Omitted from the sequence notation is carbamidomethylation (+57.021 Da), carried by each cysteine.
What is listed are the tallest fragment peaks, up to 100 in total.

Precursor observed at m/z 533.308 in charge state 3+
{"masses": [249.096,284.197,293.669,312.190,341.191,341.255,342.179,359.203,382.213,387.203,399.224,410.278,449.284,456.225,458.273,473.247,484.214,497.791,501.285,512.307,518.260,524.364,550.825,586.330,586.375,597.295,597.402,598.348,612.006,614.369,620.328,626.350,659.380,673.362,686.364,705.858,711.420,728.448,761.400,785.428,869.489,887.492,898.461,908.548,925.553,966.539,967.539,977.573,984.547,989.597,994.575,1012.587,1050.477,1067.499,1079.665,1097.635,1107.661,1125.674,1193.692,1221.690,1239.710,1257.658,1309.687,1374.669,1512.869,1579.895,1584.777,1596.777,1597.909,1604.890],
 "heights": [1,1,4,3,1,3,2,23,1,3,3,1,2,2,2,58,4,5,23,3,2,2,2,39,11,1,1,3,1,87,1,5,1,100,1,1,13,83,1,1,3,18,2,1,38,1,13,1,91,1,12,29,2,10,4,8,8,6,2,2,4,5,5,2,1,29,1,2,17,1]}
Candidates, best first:
* KVICIPK[+86.0368]SINPSR - good, 90%
Formula: C70H124N20O20S
Intensity explained: 77%
Cleavages seen: 8 of 12
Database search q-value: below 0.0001
Protein: Aldo-keto reductase family 1 member A1 (Akr1a1, Q9JII6)
Protein's organism: Mus musculus
Precursor neutral mass: 1596.902 Da
Residues whose order the peaks leave open: K1-I3, P11-R13
Marked peaks:
359.203  y3+
473.247  y4+
586.330  y5+
293.669  y5++
673.362  y6+
887.492  y7+
984.547  y8+
1097.635  y9+
1257.658  y10+
341.255  b3+
501.285  b4+
614.369  b5+
711.420  b6+
925.553  b7+
1012.587  b8+
1125.674  b9+
1239.710  b10+
341.191  y3-H2O+
342.179  y3-NH3+
456.225  y4-NH3+
869.489  y7-H2O+
966.539  y8-H2O+
620.328  y10-H2O++
994.575  b8-H2O+
497.791  b8-H2O++
1107.661  b9-H2O+
1221.690  b10-H2O+
586.375  a5+
1597.909  parent+
284.197  PK[+86.0368]-CO internal
312.190  PK[+86.0368] internal
387.203  ICI internal
399.224  PK[+86.0368]S internal
512.307  IPK[+86.0368]S internal
626.350  PK[+86.0368]SIN internal

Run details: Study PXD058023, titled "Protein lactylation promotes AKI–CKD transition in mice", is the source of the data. The biological material was derived from Mus musculus. Experimental condition: material: kidney. The digest was prepared with trypsin. The instrument used was timsTOF Pro. The software merged each recognised isotope cluster into one peak at charge 1.